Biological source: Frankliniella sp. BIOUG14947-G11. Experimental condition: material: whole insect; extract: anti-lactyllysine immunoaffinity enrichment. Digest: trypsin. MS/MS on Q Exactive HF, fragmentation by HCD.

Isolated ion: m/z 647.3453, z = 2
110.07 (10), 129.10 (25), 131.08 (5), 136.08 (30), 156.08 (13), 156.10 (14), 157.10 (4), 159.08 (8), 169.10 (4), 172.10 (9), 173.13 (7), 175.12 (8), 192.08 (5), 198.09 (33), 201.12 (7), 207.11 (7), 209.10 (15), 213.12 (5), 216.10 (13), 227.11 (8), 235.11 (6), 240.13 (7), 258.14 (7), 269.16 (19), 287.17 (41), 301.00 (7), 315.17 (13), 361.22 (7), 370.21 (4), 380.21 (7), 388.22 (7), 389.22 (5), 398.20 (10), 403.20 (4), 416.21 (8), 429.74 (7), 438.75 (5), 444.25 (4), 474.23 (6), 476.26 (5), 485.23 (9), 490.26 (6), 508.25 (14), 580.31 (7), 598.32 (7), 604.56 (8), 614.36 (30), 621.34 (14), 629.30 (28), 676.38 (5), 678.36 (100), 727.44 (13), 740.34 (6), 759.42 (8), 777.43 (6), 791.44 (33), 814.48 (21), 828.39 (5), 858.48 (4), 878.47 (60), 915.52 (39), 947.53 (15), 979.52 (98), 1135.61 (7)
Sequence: GTGVTSIGLM[+15.9949]K[+58.0055]R, moderate
Assignments:
129.10 → int GV-CO
131.08 → a(2)
157.10 → int GV
159.08 → b(2)
173.13 → int VT-CO
175.12 → y(1)
198.09 → b(3)-H2O
201.12 → int VT
216.10 → b(3)
240.13 → int TGV-H2O
258.14 → int TGV
287.17 → a(4)
315.17 → b(4)
361.22 → y(2)
388.22 → a(5)
398.20 → b(5)-H2O
416.21 → b(5)
444.25 → y(3)-CH4SO
485.23 → b(6)-H2O
490.26 → y(8) 2+
508.25 → y(3)
598.32 → b(7)-H2O
614.36 → y(5)-CH4SO
621.34 → y(4)
678.36 → y(5)
727.44 → y(6)-CH4SO
791.44 → y(6)
814.48 → y(7)-CH4SO
878.47 → y(7)
915.52 → y(8)-CH4SO
979.52 → y(8)
1135.61 → y(10)